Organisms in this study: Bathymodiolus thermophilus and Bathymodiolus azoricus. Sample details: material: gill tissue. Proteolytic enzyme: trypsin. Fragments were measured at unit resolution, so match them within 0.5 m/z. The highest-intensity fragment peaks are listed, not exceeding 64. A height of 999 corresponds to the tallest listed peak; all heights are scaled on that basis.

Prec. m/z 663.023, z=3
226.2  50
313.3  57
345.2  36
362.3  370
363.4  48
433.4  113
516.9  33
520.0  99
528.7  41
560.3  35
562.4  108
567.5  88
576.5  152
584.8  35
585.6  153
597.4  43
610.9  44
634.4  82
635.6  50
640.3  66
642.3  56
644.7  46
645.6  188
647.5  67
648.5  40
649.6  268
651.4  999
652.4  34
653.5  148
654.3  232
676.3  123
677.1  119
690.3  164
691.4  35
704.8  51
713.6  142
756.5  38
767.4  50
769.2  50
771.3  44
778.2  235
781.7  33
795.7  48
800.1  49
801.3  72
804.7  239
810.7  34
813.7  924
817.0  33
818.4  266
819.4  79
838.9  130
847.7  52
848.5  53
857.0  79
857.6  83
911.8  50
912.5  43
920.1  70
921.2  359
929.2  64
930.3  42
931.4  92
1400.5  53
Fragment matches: 313.3 = b_3; 345.2 = y_3-NH3; 362.3 = y_3; 363.4 = y_3 isotope; 433.4 = y_4; 516.9 = y_9++; 520.0 = b_10-H2O++; 528.7 = b_10++; 560.3 = y_10++; 562.4 = y_5; 576.5 = b_11-H2O++; 585.6 = b_11++; 610.9 = y_11++; 634.4 = y_17+++; 649.6 = b_12++; 654.3 = b_6; 690.3 = y_6; 691.4 = y_6 isotope; 713.6 = b_13++; 767.4 = b_7; 778.2 = b_14++; 804.7 = b_15-H2O++; 813.7 = b_15++; 818.4 = y_7; 819.4 = y_7 isotope; 857.0 = b_16++; 921.2 = b_17++; 931.4 = y_8
Sequences that fit:
1. SPKPPFITSTLQQEASQK 0.99
Explained intensity: 58%; Bonds covered: 14 of 17; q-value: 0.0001; Order not shown by the fragments: P2-K3, P4-F6